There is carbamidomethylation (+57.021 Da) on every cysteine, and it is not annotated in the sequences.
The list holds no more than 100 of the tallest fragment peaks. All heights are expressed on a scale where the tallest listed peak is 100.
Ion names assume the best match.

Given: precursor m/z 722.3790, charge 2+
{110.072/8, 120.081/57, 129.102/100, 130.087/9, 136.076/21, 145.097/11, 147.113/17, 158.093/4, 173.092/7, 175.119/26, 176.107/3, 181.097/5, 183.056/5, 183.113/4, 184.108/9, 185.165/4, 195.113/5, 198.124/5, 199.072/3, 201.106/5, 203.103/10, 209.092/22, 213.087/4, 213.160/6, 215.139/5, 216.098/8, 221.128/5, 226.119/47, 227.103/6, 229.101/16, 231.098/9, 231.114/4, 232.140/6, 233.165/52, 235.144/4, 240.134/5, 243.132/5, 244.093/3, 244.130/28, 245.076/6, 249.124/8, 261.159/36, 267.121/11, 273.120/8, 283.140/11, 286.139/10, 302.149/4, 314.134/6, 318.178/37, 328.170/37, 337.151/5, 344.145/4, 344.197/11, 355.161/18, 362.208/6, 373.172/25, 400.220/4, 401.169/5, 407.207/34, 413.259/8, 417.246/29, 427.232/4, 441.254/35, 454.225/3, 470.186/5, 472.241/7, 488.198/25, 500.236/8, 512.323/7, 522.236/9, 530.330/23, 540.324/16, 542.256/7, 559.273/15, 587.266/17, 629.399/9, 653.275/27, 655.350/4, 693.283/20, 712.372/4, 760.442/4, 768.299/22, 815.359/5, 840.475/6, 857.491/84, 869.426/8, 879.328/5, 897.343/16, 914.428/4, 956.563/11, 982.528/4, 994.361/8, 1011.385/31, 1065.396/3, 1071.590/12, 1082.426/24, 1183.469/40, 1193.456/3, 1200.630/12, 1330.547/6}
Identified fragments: 147.11: y1 +K, 261.16: y2 +N, 318.18: y3 +G, 417.25: y4 +V, 530.33: y5 +L, 629.40: y6 +V, 760.44: y7 +M, 857.49: y8 +P, 956.56: y9 +V, 1071.59: y10 +D, 1200.63: y11 +E, 244.13: b2 +DK, 373.17: b3 +E, 488.20: b4 +D, 587.27: b5 +V, 815.36: b7 +PM, 914.43: b8 +V, 129.10: y1-H2O, 130.09: y1-NH3, 400.22: y4-NH3, 226.12: b2-H2O, 227.10: b2-NH3, 355.16: b3-H2O, 470.19: b4-H2O, 559.27: a5, 328.17: int. VPM, 344.15: int. EDV, 441.25: int. PMVL, 472.24: int. KEDV, 540.32: int. PMVLV
Best candidate: DKEDVPMVLVGNK
Reliability: confident
Molecular formula: C62H106N16O21S; Error: -0.3 ppm; Explained intensity: 47%; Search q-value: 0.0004; Protein match: small monomeric GTPase (LOC118269644, A0A2H1X0W0)

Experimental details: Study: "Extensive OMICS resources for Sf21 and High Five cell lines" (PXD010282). Organisms in this study: Spodoptera frugiperda and Trichoplusia ni. Sample details: strain: Sf21; material: cells; extract: tryptic peptides, high pH reversed-phase prefractionated; method: MaxQuant Andromeda peak list, HCD FTMS. Protease for the digest: trypsin. Multiply charged fragments may be listed at their singly charged m/z, since the data were charge-deconvoluted.